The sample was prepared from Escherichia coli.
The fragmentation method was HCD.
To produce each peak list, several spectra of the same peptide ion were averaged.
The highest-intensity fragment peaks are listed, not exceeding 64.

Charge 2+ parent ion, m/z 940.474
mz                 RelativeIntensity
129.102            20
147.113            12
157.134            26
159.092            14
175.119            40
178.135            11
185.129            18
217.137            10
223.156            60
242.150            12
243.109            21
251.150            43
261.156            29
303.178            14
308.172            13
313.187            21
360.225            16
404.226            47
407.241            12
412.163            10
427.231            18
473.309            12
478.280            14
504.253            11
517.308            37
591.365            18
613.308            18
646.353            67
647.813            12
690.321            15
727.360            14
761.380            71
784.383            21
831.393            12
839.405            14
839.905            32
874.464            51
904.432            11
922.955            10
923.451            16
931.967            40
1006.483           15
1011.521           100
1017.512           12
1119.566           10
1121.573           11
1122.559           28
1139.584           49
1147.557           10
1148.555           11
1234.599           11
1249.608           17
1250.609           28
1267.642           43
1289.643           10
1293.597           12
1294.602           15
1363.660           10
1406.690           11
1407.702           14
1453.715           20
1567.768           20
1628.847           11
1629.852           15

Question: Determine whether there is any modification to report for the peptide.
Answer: None to report.

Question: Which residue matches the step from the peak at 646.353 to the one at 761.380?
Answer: Here the gap is 115.027, a match for aspartate (D) with its residue mass of 115.027.

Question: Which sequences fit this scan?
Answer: ALQNWQQHIDEITQR (very strong)

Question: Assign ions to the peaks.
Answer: a2 at 157.134, W immonium at 159.092, y1 at 175.119, b2 at 185.129, int HI-CO at 223.156, int LQ at 242.150, int QN at 243.109, int HI at 251.150, y2 at 303.178, b3 at 313.187, y3 at 404.226, b4 at 427.231, y4 at 517.308, b5 at 613.308, y5 at 646.353, y11^2 at 727.360, y6 at 761.380, y12^2 at 784.383, y13-H2O^2 at 839.405, y13-NH3^2 at 839.905, y7 at 874.464, parent-NH3^2 at 931.967, b8 at 1006.483, y8 at 1011.521, b9 at 1119.566, y9-H2O at 1121.573, y9-NH3 at 1122.559, y9 at 1139.584, b10 at 1234.599, y10-NH3 at 1250.609, y10 at 1267.642, y11 at 1453.715, y12 at 1567.768

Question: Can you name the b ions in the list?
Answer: b2, b3, b4, b5, b8, b9 and b10.

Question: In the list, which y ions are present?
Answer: y1, y2, y3, y4, y5, y6, y7, y8, y9, y10, y11 and y12.

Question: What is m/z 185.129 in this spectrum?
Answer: The annotation at m/z 185.129 is b2, which stands for the first 2 residues (AL), charge 1+.